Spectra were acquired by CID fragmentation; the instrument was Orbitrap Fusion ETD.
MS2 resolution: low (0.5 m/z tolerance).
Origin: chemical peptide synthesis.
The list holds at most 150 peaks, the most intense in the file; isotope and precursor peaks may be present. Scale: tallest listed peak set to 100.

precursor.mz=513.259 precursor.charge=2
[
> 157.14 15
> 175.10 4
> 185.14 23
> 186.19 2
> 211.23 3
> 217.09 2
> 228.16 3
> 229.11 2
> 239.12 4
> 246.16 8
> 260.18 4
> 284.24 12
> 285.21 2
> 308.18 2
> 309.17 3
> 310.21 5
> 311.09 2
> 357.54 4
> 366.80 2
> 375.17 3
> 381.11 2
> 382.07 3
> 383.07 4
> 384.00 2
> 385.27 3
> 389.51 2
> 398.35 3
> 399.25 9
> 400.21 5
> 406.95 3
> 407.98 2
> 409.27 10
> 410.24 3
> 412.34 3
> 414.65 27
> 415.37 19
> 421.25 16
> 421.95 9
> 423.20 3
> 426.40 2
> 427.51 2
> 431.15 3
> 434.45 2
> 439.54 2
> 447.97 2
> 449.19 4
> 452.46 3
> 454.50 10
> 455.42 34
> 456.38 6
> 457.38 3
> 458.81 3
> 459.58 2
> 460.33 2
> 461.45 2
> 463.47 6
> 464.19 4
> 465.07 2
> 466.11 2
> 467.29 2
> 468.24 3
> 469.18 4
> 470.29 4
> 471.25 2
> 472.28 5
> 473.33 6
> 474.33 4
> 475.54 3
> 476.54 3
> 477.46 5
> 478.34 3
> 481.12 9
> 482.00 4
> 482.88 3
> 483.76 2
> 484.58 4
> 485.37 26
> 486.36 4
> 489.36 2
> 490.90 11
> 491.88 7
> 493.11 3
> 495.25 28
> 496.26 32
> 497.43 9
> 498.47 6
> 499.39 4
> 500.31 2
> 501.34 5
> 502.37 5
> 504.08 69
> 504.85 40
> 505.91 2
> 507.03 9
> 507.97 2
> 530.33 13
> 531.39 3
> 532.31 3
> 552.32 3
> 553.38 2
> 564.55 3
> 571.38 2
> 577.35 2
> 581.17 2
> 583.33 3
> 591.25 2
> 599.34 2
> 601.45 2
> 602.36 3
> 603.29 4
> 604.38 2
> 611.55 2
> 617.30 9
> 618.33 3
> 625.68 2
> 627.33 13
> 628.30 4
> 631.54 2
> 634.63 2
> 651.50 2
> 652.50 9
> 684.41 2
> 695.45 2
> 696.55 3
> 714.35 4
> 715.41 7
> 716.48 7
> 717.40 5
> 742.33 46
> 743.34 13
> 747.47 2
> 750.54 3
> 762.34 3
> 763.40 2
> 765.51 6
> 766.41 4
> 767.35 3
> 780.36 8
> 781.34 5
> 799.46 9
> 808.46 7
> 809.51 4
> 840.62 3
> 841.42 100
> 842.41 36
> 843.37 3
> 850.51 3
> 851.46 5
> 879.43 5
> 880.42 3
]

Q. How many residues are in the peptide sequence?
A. Residues: 9.

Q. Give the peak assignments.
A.
mz,ion
175.10,y1 +R
246.16,y2 +A
409.27,y3 +Y
496.26,y4 +S
627.33,y5 +M
742.33,y6 +D
841.42,y7 +V
421.25,y7^2
185.14,b2 +AI
284.24,b3 +V
399.25,b4 +D
530.33,b5 +M
617.30,b6 +S
780.36,b7 +Y
851.46,b8 +A
599.34,b6-H2O
762.34,b7-H2O
157.14,a2 or y1-H2O
504.08,p-H2O^2
410.24,y3 isotope
497.43,y4 isotope
531.39,b5 isotope
618.33,b6 isotope
628.30,y5 isotope
743.34,y6 isotope
763.40,b7-H2O isotope
781.34,b7 isotope
842.41,y7 isotope

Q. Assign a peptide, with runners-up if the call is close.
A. AIVDMSYAR [very high]

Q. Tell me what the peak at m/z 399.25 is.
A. The peak at m/z 399.25 is b4: the first 4 residues (AIVD), charge 1+.